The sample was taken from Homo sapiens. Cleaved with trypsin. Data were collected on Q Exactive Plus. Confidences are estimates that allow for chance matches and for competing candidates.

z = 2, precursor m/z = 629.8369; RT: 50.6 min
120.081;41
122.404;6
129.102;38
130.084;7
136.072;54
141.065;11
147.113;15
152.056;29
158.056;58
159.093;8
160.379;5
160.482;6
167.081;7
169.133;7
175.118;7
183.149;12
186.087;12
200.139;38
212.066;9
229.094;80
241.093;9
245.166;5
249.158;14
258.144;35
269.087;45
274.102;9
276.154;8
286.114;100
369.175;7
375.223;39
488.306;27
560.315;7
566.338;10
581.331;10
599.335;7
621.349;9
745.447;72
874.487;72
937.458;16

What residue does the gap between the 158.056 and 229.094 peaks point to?
Observed difference: 71.038. Matching residue: alanine (A). Residue mass: 71.037.

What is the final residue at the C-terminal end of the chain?
Lysine, i.e. K.

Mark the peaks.
mz,ion
147.11,y1
276.15,y2
375.22,y3
488.31,y4
745.45,y7
874.49,y8
158.06,b1
229.09,b2
286.11,b3
129.10,y1-H2O
130.08,y1-NH3
258.14,y2-H2O
212.07,b2-NH3
269.09,b3-NH3
274.10,int. EGS

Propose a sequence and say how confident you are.
(+43.01)-NAGVEGSLIVEK 0.85

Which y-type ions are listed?
y1, y2, y3, y4, y7 and y8.

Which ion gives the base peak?
The peak at m/z 286.114 comes from b3, that is, the first 3 residues (NAG), charge 1+.